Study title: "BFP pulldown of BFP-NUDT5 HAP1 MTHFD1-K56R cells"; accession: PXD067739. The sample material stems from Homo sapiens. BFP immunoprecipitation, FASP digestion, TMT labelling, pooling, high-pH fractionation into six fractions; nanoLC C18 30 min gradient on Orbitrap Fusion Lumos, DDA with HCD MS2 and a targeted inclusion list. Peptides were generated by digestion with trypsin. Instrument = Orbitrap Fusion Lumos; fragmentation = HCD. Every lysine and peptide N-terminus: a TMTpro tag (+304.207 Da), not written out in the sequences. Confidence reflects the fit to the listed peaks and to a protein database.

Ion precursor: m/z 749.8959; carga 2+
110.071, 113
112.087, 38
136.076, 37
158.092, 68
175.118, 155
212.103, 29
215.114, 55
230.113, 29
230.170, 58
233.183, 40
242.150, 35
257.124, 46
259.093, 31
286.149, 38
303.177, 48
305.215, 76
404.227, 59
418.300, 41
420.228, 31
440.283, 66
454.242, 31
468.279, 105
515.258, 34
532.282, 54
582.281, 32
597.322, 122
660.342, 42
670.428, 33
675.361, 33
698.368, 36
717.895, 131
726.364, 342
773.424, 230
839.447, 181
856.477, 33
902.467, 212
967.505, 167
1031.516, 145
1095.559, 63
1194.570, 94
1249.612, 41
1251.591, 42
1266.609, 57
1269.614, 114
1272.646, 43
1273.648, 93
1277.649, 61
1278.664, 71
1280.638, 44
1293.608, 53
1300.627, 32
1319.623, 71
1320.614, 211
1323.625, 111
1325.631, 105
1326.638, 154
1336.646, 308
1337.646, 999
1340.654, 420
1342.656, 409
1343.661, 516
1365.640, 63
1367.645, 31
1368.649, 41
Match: YEELQQTAGR
Estimated confidence: near certain, 99%
Molecular formula: C58[13C]7H104N16[15N]2O22; Calculated mass: 1497.7748 Da; Precursor error: +1.6 ppm; Bond coverage: 8 of 9; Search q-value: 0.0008; Precursor neutral mass: 1497.777 Da; Residues the ladder does not order: A8-G9
Fragment matches:
  112.087 imm(R-NH3)
  136.076 imm(Y)
  158.092 y1-NH3
  175.118 y1
  212.103 TAG-H2O internal
  215.114 y2-NH3
  230.113 TAG internal
  286.149 y3-NH3
  303.177 y3
  305.215 intact tag
  404.227 y4
  440.283 a1
  468.279 b1
  515.258 y5-NH3
  532.282 y5
  597.322 b2
  660.342 y6
  698.368 a3
  726.364 b3
  773.424 y7
  839.447 b4
  902.467 y8
  967.505 b5
  1031.516 y9
  1095.559 b6